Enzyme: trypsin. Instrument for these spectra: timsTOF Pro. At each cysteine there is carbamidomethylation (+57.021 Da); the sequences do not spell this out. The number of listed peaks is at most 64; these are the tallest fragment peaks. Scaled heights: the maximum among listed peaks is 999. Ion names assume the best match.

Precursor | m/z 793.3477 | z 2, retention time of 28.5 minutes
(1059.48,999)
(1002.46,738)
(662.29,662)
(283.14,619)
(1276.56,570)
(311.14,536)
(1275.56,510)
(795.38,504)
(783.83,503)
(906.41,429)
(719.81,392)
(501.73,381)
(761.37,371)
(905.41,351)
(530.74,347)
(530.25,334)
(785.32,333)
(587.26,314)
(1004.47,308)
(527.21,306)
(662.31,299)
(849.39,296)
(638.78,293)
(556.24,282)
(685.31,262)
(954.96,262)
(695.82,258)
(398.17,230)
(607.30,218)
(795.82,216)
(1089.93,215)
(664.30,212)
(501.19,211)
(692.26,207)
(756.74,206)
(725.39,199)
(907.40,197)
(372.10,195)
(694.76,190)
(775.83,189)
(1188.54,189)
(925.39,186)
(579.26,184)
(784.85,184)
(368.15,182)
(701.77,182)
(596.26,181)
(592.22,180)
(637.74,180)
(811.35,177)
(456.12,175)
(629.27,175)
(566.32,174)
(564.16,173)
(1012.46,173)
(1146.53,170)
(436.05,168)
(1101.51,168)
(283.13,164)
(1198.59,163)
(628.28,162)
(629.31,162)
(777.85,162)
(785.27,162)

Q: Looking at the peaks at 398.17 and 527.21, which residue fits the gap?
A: The gap comes to 129.04. The residue that fits is glutamate (E), residue mass 129.04.

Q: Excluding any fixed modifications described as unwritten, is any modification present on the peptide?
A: None.

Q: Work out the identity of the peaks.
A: y6 = 662.31, y7 +V = 761.37, y9 +GS = 905.41, y10 +P = 1002.46, y10++ = 501.73, y11 +G = 1059.48, y11++ = 530.25, y12 +E = 1188.54, y13 +S = 1275.56, y14++ +Y = 719.81, b2 +FY = 311.14, b3 +S = 398.17, b4 +E = 527.21, y5-H2O = 587.26, y13-H2O++ = 629.27, b9-H2O = 906.41, a2 = 283.14, p-NH3++ = 784.85, y11++ isotope = 530.74, y13 isotope = 1276.56

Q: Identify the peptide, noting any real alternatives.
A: FYSEGPGSVGDDLDK
Est. probability: 99%
Other contenders: none found

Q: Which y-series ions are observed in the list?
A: y6, y7, y9, y10, y11, y12, y13 and y14.